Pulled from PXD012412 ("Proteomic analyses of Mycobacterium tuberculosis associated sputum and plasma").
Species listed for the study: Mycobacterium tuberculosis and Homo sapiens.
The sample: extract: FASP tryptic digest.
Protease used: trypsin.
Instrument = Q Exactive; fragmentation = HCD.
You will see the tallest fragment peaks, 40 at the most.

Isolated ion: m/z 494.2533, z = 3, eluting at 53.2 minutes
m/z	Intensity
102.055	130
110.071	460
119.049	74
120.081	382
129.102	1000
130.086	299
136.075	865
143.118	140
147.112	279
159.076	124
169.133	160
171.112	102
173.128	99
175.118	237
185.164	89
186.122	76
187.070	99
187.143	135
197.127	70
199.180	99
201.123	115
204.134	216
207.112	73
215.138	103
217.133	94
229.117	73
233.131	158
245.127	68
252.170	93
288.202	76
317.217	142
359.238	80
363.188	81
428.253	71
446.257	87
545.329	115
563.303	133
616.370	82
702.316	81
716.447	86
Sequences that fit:
* KLENCNYAVELGK: secure, 99%
Calculated mass: 1479.7392 Da; Error: -0.7 ppm; Cleavages seen: 7 of 12; Measured neutral mass: 1479.738 Da; Residues whose order the peaks leave open: K1-N6
Peak labels:
102.055  immonium E
129.102  y1-H2O+
130.086  y1-NH3+
136.075  immonium Y
147.112  y1+
186.122  y2-H2O+
204.134  y2+
317.217  y3+
428.253  y4-H2O+
446.257  y4+
545.329  y5+
616.370  y6+
702.316  b6+